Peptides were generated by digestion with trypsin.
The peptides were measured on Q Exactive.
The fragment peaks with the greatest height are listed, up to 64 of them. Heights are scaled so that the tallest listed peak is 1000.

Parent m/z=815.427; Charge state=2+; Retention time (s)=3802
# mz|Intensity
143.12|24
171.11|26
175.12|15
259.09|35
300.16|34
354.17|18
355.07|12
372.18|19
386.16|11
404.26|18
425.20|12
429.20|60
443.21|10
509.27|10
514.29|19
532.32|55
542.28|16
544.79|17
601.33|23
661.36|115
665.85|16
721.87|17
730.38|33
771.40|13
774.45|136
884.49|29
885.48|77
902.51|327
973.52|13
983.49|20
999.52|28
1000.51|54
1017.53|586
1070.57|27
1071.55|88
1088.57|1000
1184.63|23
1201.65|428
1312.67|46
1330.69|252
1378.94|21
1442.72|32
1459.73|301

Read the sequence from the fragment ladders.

For the precursor at m/z 815.427 in charge state 2+, the neutral mass is 1628.839 Da.

Series: y; read from: C-terminus; start: water plus a proton (19.018):
y1 175.12: +156.10 = R
y3 404.26: +229.14 = a gap, perhaps K + T
y4 532.32: +128.06 = Q
y5 661.36: +129.04 = E
y6 774.45: +113.09 = L/I
y7 902.51: +128.06 = Q
y8 1017.53: +115.02 = D
y9 1088.57: +71.04 = A
y10 1201.65: +113.08 = L/I
y11 1330.69: +129.04 = E
y12 1459.73: +129.04 = E
Remainder from the last y ion to MH+: 170.12 = a gap, perhaps A + V, or G + L/I

Series: b; read from: N-terminus; start: a proton (1.007):
b2 171.11: +170.10 = a gap, perhaps A + V, or G + L/I
b3 300.16: +129.05 = E
b4 429.20: +129.04 = E
b5 542.28: +113.08 = L/I

The steps fix {170.10}EELADQLEQ{229.14}R, where a mass stands for residues that they leave open. I and L are not distinguished.

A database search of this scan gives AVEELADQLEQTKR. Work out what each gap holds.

The gap of 170.10 is AV, calculated 170.106.
The gap of 229.14 is TK, calculated 229.143.
Its calculated mass is 1628.837 Da, and the precursor gives 1628.839.

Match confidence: confident, 99%
Interpreted peaks: y1 at 175.12 | y3 at 404.26 | y4 at 532.32 | y5 at 661.36 | y6 at 774.45 | y7 at 902.51 | y8 at 1017.53 | y8++ at 509.27 | y9 at 1088.57 | y9++ at 544.79 | y10 at 1201.65 | y10++ at 601.33 | y11 at 1330.69 | y11++ at 665.85 | y12 at 1459.73 | y12++ at 730.38 | b2 at 171.11 | b3 at 300.16 | b4 at 429.20 | b5 at 542.28 | y7-H2O at 884.49 | y7-NH3 at 885.48 | y8-H2O at 999.52 | y8-NH3 at 1000.51 | y9-NH3 at 1071.55 | y10-NH3 at 1184.63 | y12-NH3 at 1442.72 | a2 at 143.12 | internal-EE at 259.09 | internal-EEL-H2O at 354.17 | internal-EEL at 372.18 | internal-EELA at 443.21